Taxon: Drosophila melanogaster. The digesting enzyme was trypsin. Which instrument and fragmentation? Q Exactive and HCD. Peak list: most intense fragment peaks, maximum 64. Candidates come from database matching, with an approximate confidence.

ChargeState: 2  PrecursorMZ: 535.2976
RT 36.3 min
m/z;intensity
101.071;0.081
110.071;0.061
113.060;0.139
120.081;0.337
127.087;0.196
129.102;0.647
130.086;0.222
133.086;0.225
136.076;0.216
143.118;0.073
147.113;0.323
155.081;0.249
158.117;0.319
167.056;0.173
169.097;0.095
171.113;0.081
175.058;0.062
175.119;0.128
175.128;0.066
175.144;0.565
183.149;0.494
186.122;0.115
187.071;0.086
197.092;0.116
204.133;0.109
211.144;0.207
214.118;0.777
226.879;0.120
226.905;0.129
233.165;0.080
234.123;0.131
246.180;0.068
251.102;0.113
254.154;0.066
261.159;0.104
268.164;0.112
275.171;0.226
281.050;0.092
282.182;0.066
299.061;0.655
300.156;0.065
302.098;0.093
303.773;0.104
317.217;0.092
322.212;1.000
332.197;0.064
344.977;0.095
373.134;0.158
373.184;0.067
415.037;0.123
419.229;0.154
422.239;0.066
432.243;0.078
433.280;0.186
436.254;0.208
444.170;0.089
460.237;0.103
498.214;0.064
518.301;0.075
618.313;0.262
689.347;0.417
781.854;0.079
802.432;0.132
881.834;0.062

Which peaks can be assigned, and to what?
147.113: y1 +K | 246.180: y2 +V | 317.217: y3 +A | 432.243: y4 +D | 618.313: y6 +GE | 689.347: y7 +A | 802.432: y8 +L | 171.113: b2 +LG | 268.164: b3 +P | 129.102: y1-H2O | 130.086: y1-NH3 | 143.118: a2

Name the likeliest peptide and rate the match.
LGPLAGEDAVK
Conf.: confident, 99%

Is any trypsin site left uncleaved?
Missed sites: 0.